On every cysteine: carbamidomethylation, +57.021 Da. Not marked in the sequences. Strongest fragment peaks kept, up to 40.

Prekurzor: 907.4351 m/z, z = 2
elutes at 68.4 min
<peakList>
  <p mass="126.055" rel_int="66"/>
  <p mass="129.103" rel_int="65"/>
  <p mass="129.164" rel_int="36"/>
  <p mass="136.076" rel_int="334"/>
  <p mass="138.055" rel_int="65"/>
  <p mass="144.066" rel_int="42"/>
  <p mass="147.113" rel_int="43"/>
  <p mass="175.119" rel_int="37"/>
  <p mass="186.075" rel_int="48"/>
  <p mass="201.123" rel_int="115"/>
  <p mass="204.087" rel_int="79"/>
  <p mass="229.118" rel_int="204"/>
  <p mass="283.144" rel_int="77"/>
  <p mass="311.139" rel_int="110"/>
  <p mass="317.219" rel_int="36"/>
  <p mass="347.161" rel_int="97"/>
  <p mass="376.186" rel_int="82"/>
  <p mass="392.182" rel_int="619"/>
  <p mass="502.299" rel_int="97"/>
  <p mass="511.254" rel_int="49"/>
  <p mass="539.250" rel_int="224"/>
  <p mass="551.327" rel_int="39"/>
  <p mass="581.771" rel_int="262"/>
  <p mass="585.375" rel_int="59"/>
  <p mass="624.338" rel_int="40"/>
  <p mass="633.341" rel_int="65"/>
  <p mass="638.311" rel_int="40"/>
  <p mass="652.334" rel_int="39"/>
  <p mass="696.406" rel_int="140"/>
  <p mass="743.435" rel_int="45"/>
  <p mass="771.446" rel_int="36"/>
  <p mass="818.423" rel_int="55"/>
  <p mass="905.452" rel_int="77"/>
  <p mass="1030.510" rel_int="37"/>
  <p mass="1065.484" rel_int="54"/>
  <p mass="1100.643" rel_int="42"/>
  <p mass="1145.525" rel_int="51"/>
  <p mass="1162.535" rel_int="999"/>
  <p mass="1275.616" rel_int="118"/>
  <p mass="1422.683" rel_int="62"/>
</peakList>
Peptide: DLYFLPCSGQMGQGLK, probability 0.99
Elemental formula: C80H124N20O24S2
Monoisotopic mass: 1812.8539 Da
Explained intensity: 79%
Bond coverage: 11 of 15
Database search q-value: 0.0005
Taxon: Psylliodes chrysocephalus
Observed mass: 1812.856 Da
Order not shown by the fragments: D1-L2, G9-Q10, G12-Q13, G14-L15
Fragment assignments:
  1162.535 y11
  392.182 b3
  136.076 immonium Y
  581.771 y11²⁺
  539.250 b4
  229.118 b2
  1275.616 y12
  201.123 a2
  311.139 internal-YF
  502.299 y5
  283.144 internal-YF-CO
  905.452 y9
  129.103 y1-H2O
  633.341 y6
  1422.683 y13
  818.423 y8
  1065.484 y10
  511.254 a4
  147.113 y1
  638.311 y12²⁺
  624.338 a5
  652.334 b5
  317.219 y3

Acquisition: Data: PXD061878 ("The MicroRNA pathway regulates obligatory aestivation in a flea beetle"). Sampled organism(s): Psylliodes chrysocephalus. Conditions of this sample: material: whole body, adult females (pool of 4). The enzyme used for digestion was trypsin. Fragmentation was carried out by HCD, with Q Exactive as the instrument.